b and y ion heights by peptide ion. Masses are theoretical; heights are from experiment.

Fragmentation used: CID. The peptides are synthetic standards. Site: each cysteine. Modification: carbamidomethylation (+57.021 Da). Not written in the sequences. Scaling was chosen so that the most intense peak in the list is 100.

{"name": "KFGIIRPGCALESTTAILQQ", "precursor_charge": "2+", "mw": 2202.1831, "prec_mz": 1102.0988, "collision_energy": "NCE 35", "productMz": [388.219,501.303,559.360,671.869,673.388,715.461,765.909,774.436,816.432,851.951,861.468,869.536,908.493,936.006,965.035,990.510,1029.566,1038.051,1213.687,1342.730,1429.762,1488.736,1530.810,1631.857,1644.837,1702.895,1757.921,1815.979,1928.027,1929.063], "abundance": [3,2,3,1,2,14,1,1,3,20,2,2,64,1,63,1,100,10,8,17,5,8,4,4,4,12,2,18,1,12], "ion": ["y3","y4","b5","b12(2+)","y6","b6","b14(2+)","y7","b15(2+)","b16(2+)","y8","b8","b17(2+)","y17(2+)","b18(2+)","y9","b9","y19(2+)","b11","b12","b13","y14","b14","b15","y15","b16","y16","b17","y18","b18"]}

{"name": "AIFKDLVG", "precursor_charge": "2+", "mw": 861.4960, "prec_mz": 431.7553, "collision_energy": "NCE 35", "productMz": [175.108,185.128,332.197,339.695,344.705,394.239,396.237,403.219,460.292,531.314,575.319,678.382,688.403,787.471], "abundance": [3,28,3,4,2,86,2,3,1,7,2,100,42,8], "ion": ["y2","b2","b3","y6(2+)","b6(2+)","b7(2+)","y7(2+)","y4","b4","y5","b5","y6","b6","b7"]}

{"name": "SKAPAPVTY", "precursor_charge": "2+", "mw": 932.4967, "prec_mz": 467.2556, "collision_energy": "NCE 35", "productMz": [182.081,216.134,283.129,287.171,326.195,376.719,382.197,384.224,455.261,479.250,550.287,552.314,647.340,651.382,718.377,752.430], "abundance": [39,34,78,13,2,43,2,5,65,64,7,3,30,100,75,82], "ion": ["y1","b2","y2","b3","b7(2+)","b8(2+)","y3","b4","b5","y4","y5","b6","y6","b7","y7","b8"]}

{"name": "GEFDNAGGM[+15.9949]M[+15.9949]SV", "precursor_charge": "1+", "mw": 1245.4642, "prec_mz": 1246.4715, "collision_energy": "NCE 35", "productMz": [352.154,449.167,499.189,556.211,563.210,613.232,634.247,684.269,691.268,748.290,798.312,895.325,913.339,1042.360,1060.407,1129.392], "abundance": [5,5,28,31,3,100,11,100,10,9,72,58,34,70,94,90], "ion": ["y3","b4","y4","y5","b5","y6","b6","y7","b7","b8","y8","b9","y9","b10","y10","b11"]}

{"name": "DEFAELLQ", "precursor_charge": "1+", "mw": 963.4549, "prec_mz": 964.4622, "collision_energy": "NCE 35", "productMz": [392.145,463.182,502.287,573.324,592.225,705.309,720.393,818.393], "abundance": [1,1,2,2,5,41,2,100], "ion": ["b3","b4","y4","y5","b5","b6","y6","b7"]}